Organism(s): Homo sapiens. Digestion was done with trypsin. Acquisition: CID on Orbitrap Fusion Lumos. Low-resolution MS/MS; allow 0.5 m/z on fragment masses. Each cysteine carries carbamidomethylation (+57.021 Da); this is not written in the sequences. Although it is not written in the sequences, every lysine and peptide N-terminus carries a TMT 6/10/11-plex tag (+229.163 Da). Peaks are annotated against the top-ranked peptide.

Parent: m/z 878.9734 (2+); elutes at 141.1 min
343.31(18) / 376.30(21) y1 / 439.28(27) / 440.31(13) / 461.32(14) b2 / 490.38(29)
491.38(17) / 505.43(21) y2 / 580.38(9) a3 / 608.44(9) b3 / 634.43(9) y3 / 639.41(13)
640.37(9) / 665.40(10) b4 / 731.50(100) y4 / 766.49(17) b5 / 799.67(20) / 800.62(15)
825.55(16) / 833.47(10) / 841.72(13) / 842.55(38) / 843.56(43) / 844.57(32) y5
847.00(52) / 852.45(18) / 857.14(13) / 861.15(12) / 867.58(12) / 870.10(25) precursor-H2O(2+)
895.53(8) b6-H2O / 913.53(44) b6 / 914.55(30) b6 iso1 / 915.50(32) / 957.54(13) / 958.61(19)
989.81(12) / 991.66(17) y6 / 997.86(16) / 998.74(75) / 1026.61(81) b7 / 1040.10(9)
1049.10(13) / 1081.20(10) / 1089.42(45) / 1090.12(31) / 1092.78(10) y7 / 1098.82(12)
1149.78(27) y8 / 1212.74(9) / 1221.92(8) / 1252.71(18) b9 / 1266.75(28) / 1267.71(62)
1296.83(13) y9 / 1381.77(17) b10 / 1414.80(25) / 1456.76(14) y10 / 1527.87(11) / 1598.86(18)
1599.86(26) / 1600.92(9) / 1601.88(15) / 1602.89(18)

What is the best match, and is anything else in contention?
ACFGTFLPEEK (99%)

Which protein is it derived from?
Succinate dehydrogenase assembly factor 3, mitochondrial (SDHAF3, Q9NRP4), residues 79 to 89.

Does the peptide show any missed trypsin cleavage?
None were missed.

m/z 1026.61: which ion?
It is b7 at m/z 1026.61: the first 7 residues (ACFGTFL), charge 1+.